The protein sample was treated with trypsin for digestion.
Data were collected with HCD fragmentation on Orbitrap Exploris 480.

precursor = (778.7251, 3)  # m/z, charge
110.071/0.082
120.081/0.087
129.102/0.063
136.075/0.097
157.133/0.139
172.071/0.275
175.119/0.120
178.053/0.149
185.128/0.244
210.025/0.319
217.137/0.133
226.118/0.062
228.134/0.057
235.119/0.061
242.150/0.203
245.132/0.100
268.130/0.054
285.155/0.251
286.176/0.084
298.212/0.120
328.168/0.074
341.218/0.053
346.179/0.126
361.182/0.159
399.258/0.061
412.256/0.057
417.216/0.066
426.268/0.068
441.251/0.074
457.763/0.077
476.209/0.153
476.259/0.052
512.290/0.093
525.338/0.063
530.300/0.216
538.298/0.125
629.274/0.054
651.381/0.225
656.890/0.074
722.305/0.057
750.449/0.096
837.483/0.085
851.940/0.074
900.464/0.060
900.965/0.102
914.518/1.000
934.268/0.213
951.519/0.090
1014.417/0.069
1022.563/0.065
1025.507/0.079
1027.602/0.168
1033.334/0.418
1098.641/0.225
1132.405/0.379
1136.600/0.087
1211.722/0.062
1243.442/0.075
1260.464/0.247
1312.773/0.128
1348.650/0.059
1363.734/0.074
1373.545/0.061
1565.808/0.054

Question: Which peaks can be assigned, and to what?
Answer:
- 175.12: y1 +R
- 538.30: y4 +YVT
- 651.38: y5 +I
- 750.45: y6 +V
- 837.48: y7 +S
- 951.52: y8 +N
- 476.26: y8++
- 1022.56: y9 +A
- 1136.60: y10 +N
- 1363.73: y12 +NL
- 1565.81: y13 +W[Oxidation]
- 851.94: y14++ +H
- 900.46: y15++ +P
- 1025.51: y17++ +YS
- 172.07: b2 +NG
- 285.16: b3 +I
- 268.13: b3-NH3
- 110.07: imm H
- 136.08: imm Y
- 900.97: y15++ M+1

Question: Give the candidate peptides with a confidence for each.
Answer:
#1 NGIYSPHW[Oxidation]NLNANSVIYVTR, fairly high, 85%

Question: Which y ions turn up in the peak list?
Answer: y1, y4, y5, y6, y7, y8, y9, y10, y12, y13, y14, y15 and y17.

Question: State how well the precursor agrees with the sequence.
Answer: By calculation the m/z is 778.7257, which means an error of -0.8 ppm.

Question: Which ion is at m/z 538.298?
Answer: The signal at m/z 538.298 is annotated y4: the last 4 residues (YVTR), charge 1+.

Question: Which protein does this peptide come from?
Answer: Glycinin G4 (GY4, P02858, Glycine max), residues 435 to 454; the same sequence is also encoded elsewhere (other genes: 2).